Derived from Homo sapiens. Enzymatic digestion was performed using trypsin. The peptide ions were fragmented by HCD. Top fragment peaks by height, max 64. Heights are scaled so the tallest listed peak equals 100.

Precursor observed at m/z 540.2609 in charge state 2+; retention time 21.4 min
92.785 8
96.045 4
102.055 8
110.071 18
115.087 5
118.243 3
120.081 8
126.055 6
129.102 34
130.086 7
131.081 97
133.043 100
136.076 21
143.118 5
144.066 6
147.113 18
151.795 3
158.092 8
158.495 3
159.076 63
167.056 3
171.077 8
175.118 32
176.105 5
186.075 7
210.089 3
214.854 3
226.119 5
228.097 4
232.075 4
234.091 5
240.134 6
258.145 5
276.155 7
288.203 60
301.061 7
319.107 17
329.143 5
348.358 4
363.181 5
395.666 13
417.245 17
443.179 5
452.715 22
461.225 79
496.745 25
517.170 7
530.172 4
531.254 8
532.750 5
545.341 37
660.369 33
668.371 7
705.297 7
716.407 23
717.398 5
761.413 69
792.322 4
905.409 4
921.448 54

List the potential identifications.
SAC(cam)TDKELR
Estimated confidence: 99%

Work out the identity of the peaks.
175.118 y1, 288.203 y2, 417.245 y3, 545.341 y4, 660.369 y5, 761.413 y6, 921.448 y7, 461.225 y7++, 496.745 y8++, 159.076 b2, 319.107 b3, 792.322 b7, 905.409 b8, 158.092 y1-NH3, 452.715 y7-NH3++, 517.170 b5-H2O, 131.081 a2, 531.254 prec-H2O++, 232.075 AC(cam) internal, 240.134 KE-H2O internal, 258.145 KE internal, 102.055 imm E, 133.043 imm C(cam)

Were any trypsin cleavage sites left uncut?
Count: 1. Location: after K6.

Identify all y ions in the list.
y1, y2, y3, y4, y5, y6, y7 and y8.

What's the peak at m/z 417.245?
m/z 417.245 = y3; the last 3 residues (ELR), charge 1+.

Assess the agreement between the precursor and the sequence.
Against the calculated m/z of 540.2611, the error is -0.4 ppm.